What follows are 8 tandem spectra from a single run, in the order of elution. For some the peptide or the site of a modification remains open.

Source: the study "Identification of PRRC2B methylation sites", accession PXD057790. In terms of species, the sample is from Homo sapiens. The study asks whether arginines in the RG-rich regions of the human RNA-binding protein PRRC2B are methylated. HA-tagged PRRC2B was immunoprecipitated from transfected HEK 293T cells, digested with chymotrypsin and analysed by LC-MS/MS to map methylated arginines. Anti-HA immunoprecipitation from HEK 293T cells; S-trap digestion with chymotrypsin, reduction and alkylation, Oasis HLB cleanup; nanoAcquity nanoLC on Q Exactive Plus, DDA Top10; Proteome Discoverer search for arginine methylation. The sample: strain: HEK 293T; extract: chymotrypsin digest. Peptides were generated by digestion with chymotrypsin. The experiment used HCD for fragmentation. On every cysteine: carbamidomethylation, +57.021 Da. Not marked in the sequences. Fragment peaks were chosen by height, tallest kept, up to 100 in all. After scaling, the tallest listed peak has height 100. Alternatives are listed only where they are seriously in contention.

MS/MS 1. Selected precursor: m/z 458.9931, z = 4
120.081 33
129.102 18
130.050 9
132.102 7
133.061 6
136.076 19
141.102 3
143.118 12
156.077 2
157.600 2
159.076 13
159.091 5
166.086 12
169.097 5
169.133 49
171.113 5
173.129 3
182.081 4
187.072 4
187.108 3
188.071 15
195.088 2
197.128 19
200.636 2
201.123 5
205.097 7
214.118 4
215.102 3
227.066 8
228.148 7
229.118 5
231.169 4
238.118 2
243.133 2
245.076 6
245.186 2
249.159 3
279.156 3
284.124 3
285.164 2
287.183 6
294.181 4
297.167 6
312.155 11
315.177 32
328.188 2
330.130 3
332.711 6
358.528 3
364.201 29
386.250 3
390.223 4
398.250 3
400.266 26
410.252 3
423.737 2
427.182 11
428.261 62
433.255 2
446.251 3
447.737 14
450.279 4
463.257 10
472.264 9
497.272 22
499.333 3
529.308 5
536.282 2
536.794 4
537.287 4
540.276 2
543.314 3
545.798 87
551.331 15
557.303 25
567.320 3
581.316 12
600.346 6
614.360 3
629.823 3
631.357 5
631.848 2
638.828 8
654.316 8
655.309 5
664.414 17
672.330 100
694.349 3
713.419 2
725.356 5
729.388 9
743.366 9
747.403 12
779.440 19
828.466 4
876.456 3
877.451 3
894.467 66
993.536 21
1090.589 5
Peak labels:
120.08 → immonium F
141.10 → AP-CO internal
159.08 → AS internal
166.09 → y1
169.10 → AP internal
169.13 → PV-CO internal
173.13 → SL-CO internal
187.07 → DA internal
187.11 → VD-CO internal
197.13 → PV internal
201.12 → SL internal
215.10 → VD internal
227.07 → ED-H2O internal
228.15 → b2
229.12 → DL internal
243.13 → LE internal
245.08 → ED internal
279.16 → b5(2+)
284.12 → DAP internal
287.18 → a3
294.18 → y2
297.17 → b3-H2O
312.16 → PVD internal
315.18 → b3
330.13 → VDD internal
332.71 → y5(2+)
364.20 → y9(3+)
386.25 → TRK internal
390.22 → y6(2+)
400.27 → a4
410.25 → b4-H2O
427.18 → PVDD internal
428.26 → b4
433.26 → y3-NH3
447.74 → y7(2+)
450.28 → y3
497.27 → y8(2+)
499.33 → LTRK internal
529.31 → a5
536.79 → y9-H2O(2+)
537.29 → y9-NH3(2+)
540.28 → b5-NH3
545.80 → y9(2+)
551.33 → y4
557.30 → b5
581.32 → y10(2+)
629.82 → y11-H2O(2+)
638.83 → y11(2+)
654.32 → b6-H2O
655.31 → b6-NH3
664.41 → y5
672.33 → b6
694.35 → y12-H2O(2+)
725.36 → b7-H2O
743.37 → b7
779.44 → y6
876.46 → y7-H2O
894.47 → y7
993.54 → y8
1090.59 → y9
Sequence: RASLEDAPVDDLTRKF - firm, 99%
Calculated mass: 1831.9428 Da
Neutral mass: 1831.943 Da
Residues the ladder does not order: R1-A2

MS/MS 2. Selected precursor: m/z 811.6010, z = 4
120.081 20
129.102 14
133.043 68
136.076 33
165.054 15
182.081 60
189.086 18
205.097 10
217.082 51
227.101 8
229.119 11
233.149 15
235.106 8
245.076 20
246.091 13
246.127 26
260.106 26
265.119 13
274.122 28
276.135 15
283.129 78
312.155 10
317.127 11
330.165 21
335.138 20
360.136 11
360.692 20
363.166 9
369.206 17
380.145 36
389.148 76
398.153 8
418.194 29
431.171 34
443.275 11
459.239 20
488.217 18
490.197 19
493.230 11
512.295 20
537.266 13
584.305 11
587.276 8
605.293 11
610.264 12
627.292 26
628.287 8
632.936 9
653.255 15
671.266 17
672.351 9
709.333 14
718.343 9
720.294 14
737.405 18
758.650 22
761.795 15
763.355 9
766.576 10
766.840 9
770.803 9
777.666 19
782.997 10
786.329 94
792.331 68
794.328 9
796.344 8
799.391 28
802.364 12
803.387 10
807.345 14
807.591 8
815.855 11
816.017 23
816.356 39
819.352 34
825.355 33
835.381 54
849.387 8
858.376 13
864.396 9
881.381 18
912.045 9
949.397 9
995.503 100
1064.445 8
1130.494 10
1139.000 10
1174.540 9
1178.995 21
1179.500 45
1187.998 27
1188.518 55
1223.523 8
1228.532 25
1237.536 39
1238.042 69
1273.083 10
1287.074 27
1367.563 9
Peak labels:
120.08 → immonium F
133.04 → immonium C(cam)
136.08 → immonium Y
182.08 → y1
265.12 → y2-H2O
283.13 → y2
312.16 → LDT-H2O internal
330.17 → LDT internal
369.21 → b7-H3PO4(2+)
380.15 → y3-H2O
389.15 → CLD internal
398.15 → y3
418.19 → b7(2+)
443.28 → b4
488.22 → VCLD internal
490.20 → CLDT internal
493.23 → y4-H2O
512.30 → b5-H3PO4
610.26 → b5
632.94 → b16(3+)
653.26 → y5-H2O
671.27 → y5
720.29 → b18(3+)
737.41 → b7-H3PO4
758.65 → b19(3+)
792.33 → b20(3+)
807.35 → y13(2+)
815.86 → b14(2+)
825.36 → b21(3+)
835.38 → b7
858.38 → b22(3+)
1139.00 → b20-H3PO4(2+)
1179.00 → b20-H2O(2+)
1179.50 → b20-NH3(2+)
1188.00 → b20(2+)
1188.52 → b21-H3PO4(2+)
1228.53 → b21-H2O(2+)
1237.54 → b21(2+)
1238.04 → b21(2+)+i
1287.07 → b22(2+)
Sequence: SRAKS(ph)PQPPVEEEDEHFDDTVVCLDTY - good, 95%
Calculated mass: 3242.3751 Da
Neutral mass: 3242.375 Da
Residues the ladder does not order: S1-K4, P6-Q7, P8-D14, E15-H16, F17-D18, C23-L24

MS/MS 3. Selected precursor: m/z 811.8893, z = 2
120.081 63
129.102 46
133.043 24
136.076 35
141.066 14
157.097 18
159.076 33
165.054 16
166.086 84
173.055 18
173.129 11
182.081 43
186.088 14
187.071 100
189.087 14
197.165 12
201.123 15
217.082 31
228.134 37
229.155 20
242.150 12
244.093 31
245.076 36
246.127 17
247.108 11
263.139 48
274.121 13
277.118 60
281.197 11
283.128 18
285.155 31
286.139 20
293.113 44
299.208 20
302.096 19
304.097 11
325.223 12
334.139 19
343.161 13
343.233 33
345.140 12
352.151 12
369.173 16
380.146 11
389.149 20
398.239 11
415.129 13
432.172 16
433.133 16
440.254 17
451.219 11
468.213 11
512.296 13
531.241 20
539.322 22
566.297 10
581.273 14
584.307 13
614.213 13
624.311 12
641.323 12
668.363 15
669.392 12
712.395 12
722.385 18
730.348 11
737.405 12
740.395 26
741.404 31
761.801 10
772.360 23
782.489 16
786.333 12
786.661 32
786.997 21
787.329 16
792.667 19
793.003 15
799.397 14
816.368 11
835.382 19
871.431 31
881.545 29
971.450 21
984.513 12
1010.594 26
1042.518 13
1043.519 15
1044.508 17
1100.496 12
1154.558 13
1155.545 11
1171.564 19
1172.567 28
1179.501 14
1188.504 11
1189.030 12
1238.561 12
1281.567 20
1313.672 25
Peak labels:
120.08 → immonium F
166.09 → y1
228.13 → b2
244.09 → GEG internal
277.12 → y2-H2O
285.16 → b3
286.14 → EGV internal
334.14 → y3-H2O
343.16 → DQV internal
345.14 → TDQ internal
352.15 → y3
398.24 → b4
432.17 → STDQ internal
451.22 → y4
566.30 → b6-H2O
584.31 → b6
641.32 → b7
712.40 → a8
722.39 → b8-H2O
740.40 → b8
741.40 → b8+i
1171.56 → b12
1172.57 → b12+i
Sequence: VQGLGEGVSTDQVGEF as its M+1 isotope - firm, 99%
Calculated mass: 1620.7631 Da
Neutral mass: 1621.764 Da (M+1 peak)
Residues the ladder does not order: V1-Q2, G5-E6, S9-Q12, G14-E15

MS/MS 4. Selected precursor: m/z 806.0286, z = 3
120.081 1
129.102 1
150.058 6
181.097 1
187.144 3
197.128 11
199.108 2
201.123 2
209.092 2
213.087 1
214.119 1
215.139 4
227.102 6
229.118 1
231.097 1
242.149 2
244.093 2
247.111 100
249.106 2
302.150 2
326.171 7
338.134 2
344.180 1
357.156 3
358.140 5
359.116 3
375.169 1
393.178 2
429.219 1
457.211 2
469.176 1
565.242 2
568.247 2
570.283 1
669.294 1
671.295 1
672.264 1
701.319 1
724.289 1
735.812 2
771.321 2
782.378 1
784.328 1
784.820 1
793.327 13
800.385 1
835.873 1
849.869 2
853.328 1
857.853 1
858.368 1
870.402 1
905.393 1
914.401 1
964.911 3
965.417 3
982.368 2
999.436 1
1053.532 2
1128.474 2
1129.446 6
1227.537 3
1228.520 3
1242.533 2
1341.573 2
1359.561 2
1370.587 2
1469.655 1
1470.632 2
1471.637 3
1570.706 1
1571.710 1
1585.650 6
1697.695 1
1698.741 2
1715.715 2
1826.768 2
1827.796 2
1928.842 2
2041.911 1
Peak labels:
120.08 → immonium F
150.06 → y1
187.14 → a2
197.13 → b2-H2O
199.11 → EP-CO internal
201.12 → EV-CO internal
209.09 → EP-H2O internal
213.09 → TE-H2O internal
214.12 → VN internal
215.14 → b2
227.10 → EP internal
229.12 → EV internal
231.10 → TE internal
242.15 → IQ internal
244.09 → NE internal
247.11 → y2
326.17 → b3-H2O
344.18 → b3
357.16 → y3-H2O
358.14 → y3-NH3
375.17 → y3
457.21 → PEMV internal
570.28 → b5
701.32 → b6
782.38 → b7-H2O
800.39 → b7
849.87 → y14-NH3(2+)
964.91 → b16(2+)
965.42 → b16(2+)+i
1471.64 → b12
1570.71 → b13
1571.71 → b13+i
1698.74 → y14-NH3
1928.84 → b16
2041.91 → b17
Sequence: ITEPEMVFEEHEVNEDIQPM - firm, 99%
Calculated mass: 2415.0610 Da
Neutral mass: 2415.064 Da
Residues the ladder does not order: I1-T2, P4-E5, F8-E12, N14-D16

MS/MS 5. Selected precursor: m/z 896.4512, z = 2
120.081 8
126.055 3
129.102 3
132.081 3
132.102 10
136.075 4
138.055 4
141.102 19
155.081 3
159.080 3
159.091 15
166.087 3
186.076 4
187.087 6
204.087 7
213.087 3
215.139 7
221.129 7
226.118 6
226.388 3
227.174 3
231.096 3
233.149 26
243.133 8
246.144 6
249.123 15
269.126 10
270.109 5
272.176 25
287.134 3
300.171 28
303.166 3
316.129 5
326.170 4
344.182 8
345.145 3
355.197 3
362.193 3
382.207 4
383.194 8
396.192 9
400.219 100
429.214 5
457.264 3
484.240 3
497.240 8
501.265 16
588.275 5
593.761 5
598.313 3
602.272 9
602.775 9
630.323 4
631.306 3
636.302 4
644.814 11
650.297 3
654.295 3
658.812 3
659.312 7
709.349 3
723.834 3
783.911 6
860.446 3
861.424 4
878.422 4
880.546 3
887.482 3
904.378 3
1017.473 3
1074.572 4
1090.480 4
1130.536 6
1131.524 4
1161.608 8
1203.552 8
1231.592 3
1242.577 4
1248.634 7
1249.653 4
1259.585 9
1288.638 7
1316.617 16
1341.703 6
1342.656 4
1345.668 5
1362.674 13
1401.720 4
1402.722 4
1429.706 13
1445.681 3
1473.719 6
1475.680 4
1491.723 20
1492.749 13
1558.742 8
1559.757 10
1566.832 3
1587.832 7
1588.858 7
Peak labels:
132.10 → y1
159.09 → immonium W
215.14 → y2-H2O
233.15 → y2
272.18 → a2
300.17 → b2
344.18 → y3-H2O
362.19 → y3
429.21 → b3
457.26 → y4-H2O
593.76 → b10-NH3(2+)
602.27 → b10(2+)
602.78 → b10(2+)+i
650.30 → b11-NH3(2+)
658.81 → b11(2+)
659.31 → b11(2+)+i
1074.57 → y9
1161.61 → y10
1203.55 → b10
1248.63 → y11
1316.62 → b11
1345.67 → y12-NH3
1362.67 → y12
1429.71 → b12
1473.72 → y13-H2O
1491.72 → y13
1558.74 → b13
1559.76 → b13+i
Sequence: IWENSSSERNILETL as its M+1 isotope - firm, 99%
Calculated mass: 1789.8846 Da
Neutral mass: 1790.888 Da (M+1 peak)
Residues the ladder does not order: I1-W2, S7-N10

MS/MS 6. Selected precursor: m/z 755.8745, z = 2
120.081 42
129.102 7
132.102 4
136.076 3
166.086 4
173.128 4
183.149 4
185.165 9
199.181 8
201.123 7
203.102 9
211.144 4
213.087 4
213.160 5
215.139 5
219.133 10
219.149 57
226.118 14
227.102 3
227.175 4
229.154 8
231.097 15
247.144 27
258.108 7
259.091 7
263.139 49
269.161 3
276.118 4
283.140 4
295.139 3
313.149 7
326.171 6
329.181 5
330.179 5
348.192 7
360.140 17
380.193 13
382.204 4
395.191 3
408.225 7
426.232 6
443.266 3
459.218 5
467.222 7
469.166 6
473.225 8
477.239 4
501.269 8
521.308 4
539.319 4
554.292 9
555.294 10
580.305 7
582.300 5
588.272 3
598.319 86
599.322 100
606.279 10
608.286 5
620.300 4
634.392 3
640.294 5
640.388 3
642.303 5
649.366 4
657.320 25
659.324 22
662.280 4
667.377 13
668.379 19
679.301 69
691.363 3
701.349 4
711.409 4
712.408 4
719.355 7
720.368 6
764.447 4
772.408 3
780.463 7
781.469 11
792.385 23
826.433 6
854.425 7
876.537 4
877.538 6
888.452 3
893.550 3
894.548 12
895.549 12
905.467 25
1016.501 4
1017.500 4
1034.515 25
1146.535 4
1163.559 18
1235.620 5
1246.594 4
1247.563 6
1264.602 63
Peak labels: nothing assigned
Sequence: not identified
Neutral mass: 1509.734 Da

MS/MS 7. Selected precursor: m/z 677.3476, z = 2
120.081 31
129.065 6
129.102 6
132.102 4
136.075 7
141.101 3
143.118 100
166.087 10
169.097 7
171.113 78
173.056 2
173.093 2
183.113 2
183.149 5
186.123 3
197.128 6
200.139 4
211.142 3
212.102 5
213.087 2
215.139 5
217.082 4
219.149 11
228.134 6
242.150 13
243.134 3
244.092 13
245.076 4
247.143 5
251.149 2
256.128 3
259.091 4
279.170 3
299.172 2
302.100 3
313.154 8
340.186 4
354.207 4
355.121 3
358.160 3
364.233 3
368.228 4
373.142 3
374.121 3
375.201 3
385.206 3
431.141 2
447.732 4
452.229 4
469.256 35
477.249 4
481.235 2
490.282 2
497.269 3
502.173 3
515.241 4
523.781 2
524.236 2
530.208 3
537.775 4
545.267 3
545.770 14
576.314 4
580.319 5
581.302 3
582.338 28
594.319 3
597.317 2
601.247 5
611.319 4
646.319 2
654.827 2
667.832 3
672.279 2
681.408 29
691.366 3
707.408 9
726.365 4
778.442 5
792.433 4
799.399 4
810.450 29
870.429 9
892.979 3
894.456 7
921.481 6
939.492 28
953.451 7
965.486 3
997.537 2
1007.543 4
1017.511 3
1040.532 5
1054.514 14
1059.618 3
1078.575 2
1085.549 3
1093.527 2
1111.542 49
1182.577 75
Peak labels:
120.08 → immonium F
129.07 → AG internal
143.12 → a2
166.09 → y1
171.11 → b2
173.06 → GD internal
217.08 → DE-CO internal
228.13 → VAG internal
242.15 → b3
244.09 → AGD internal
245.08 → DE internal
259.09 → EE internal
299.17 → b4
302.10 → GDE internal
313.15 → y2
358.16 → EEV internal
374.12 → DEE internal
431.14 → GDEE internal
452.23 → y3-NH3
469.26 → y3
582.34 → y4
667.83 → parent-H2O(2+)
672.28 → b7
681.41 → y5
792.43 → y6-H2O
810.45 → y6
921.48 → y7-H2O
939.49 → y7
1040.53 → b10
1054.51 → y8
1093.53 → y9-H2O
1111.54 → y9
1182.58 → y10
Sequence: AVAGDEEVIRFF as its M+1 isotope - firm, 99%
Calculated mass: 1351.6772 Da
Neutral mass: 1352.681 Da (M+1 peak)
Residues the ladder does not order: A1-V2

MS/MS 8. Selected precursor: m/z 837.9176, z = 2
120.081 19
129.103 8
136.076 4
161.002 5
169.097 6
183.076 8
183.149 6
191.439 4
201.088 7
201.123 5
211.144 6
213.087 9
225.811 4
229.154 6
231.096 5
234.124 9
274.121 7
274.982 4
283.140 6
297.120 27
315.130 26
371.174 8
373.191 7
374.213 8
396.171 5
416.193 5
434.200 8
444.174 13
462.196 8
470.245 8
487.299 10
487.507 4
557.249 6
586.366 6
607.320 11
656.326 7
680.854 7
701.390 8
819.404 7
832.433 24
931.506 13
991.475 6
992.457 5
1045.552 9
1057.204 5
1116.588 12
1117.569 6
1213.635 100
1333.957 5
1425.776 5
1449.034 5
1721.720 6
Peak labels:
120.08 → immonium F
169.10 → PA internal
183.08 → b2-H2O
201.09 → b2
283.14 → PAN internal
297.12 → b3-H2O
315.13 → b3
374.21 → y3
416.19 → ANVM internal
434.20 → a4
462.20 → b4
487.30 → y4
586.37 → y5
607.32 → y11(2+)
680.85 → y12(2+)
701.39 → y6
832.43 → y7
931.51 → y8
1045.55 → y9
1116.59 → y10
1213.64 → y11
Sequence: EANFPANVMDVIARQ - firm, 99%
Calculated mass: 1673.8195 Da
Neutral mass: 1673.821 Da
Residues the ladder does not order: E1-A2, A13-Q15